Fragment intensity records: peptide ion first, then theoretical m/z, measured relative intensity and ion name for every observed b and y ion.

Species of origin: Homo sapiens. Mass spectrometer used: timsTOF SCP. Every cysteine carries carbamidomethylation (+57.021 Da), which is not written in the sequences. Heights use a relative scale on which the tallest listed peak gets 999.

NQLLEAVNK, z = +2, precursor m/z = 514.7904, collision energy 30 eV
243.109:261 b2; 261.156:393 y2;
356.193:748 b3; 360.224:129 y3;
431.261:550 y4; 560.304:999 y5;
598.320:261 b5; 669.357:139 b6;
673.388:661 y6; 768.425:421 b7;
786.472:821 y7; 914.531:223 y8

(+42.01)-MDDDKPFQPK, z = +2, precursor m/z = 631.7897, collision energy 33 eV
244.166:999 y2; 289.085:951 b2;
372.224:504 y3; 616.345:592 y5;
744.440:650 y6

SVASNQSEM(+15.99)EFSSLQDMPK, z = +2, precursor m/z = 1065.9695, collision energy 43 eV
490.233:799 y4; 618.292:715 y5;
674.310:673 b7; 731.376:589 y6;
818.408:831 y7; 905.440:904 y8;
950.388:757 b9; 1079.431:999 b10;
1672.719:221 y14

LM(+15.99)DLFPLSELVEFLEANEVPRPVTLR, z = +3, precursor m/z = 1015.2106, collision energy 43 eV
376.154:557 b3; 489.238:525 b4;
626.362:480 y11++; 636.306:429 b5;
690.883:941 y12++; 747.425:429 y13++;
820.960:999 y14++; 933.475:416 b8;
991.557:775 y17++; 1204.663:666 y21++

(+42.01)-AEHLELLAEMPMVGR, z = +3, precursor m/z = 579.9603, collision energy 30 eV
559.302:635 y5; 690.343:646 y6;
735.367:999 b6; 819.385:835 y7;
919.488:717 b8

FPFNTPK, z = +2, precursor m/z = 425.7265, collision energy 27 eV
147.113:61 y1; 244.166:646 y2;
245.128:612 b2; 345.213:550 y3;
459.256:442 y4; 506.240:714 b4;
606.325:469 y5; 703.377:999 y6